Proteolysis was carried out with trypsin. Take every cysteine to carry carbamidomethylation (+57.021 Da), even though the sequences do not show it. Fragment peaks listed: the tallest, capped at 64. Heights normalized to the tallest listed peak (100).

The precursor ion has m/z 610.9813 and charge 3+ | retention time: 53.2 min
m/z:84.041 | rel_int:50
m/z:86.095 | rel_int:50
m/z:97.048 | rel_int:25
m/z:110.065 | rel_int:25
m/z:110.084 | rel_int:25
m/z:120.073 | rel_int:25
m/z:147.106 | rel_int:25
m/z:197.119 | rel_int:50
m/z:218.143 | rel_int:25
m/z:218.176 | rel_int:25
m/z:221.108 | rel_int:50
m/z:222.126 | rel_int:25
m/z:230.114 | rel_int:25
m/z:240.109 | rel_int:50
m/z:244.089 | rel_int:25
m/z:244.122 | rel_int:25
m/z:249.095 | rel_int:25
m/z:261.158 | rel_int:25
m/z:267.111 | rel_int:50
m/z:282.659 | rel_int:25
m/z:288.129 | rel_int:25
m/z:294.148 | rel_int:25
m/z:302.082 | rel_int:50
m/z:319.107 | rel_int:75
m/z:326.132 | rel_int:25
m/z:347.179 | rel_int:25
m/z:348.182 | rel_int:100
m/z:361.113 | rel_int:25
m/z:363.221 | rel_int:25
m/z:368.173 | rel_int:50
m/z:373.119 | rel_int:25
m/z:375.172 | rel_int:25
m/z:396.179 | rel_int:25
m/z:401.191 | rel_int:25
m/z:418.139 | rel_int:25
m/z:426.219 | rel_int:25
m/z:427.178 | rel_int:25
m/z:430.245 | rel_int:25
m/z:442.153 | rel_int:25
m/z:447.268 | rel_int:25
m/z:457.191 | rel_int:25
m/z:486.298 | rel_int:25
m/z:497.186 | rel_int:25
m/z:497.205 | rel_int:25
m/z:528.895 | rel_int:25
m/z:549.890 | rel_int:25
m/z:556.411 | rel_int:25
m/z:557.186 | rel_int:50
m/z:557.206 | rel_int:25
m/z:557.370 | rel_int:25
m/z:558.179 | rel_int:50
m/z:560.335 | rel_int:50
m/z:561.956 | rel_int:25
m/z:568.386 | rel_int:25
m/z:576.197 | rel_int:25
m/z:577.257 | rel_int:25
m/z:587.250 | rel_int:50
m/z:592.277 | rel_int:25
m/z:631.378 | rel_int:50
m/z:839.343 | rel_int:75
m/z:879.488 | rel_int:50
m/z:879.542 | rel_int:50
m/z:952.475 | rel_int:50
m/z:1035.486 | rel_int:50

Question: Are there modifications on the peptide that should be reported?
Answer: No reportable modification.

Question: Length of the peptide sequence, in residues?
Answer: 16 residues in total.

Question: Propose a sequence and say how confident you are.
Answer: EHTEINDLTFAIVSNK
ID confidence: 0.99
Next best: nothing close

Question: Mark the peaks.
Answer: 86.095 immonium L/I, 249.095 b2-H2O, 261.158 y2, 267.111 b2, 348.182 y3, 497.205 b4, 560.335 y5, 592.277 b5-H2O, 631.378 y6, 839.343 b7, 879.488 y8, 1035.486 b9-H2O

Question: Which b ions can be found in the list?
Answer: b2, b4 and b7.

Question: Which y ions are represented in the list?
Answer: y2, y3, y5, y6 and y8.